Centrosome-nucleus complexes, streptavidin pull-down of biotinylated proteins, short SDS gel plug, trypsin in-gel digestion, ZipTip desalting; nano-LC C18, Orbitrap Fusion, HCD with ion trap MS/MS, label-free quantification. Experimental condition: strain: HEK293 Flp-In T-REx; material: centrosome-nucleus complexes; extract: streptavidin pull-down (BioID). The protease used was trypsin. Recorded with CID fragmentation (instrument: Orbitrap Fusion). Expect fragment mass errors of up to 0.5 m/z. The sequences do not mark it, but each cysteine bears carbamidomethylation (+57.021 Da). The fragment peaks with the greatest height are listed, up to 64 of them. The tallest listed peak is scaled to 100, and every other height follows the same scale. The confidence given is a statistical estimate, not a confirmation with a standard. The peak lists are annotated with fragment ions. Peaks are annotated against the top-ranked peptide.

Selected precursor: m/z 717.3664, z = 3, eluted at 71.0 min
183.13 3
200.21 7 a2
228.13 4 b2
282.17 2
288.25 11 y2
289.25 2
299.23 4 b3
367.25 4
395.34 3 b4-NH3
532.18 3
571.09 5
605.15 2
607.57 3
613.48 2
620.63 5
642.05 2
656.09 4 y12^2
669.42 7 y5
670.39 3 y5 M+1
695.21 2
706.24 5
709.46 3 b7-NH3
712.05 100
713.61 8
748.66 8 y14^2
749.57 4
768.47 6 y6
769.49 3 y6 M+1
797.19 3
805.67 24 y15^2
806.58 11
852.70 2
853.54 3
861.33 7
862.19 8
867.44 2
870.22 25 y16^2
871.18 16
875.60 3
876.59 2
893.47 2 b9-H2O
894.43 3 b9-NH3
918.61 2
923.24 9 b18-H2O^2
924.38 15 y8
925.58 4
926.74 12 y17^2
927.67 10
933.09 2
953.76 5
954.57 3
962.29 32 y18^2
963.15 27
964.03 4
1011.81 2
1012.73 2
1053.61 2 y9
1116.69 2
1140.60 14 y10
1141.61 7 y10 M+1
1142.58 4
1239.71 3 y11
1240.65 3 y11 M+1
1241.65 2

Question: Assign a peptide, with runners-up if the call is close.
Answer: QVALENANAVSEGVVHEDLR
ID confidence: very strong
Also possible: n/a

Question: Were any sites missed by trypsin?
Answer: There are none.

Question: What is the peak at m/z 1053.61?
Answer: The ion y9 accounts for m/z 1053.61: the last 9 residues (EGVVHEDLR), charge 1+.

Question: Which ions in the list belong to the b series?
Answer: b2 and b3.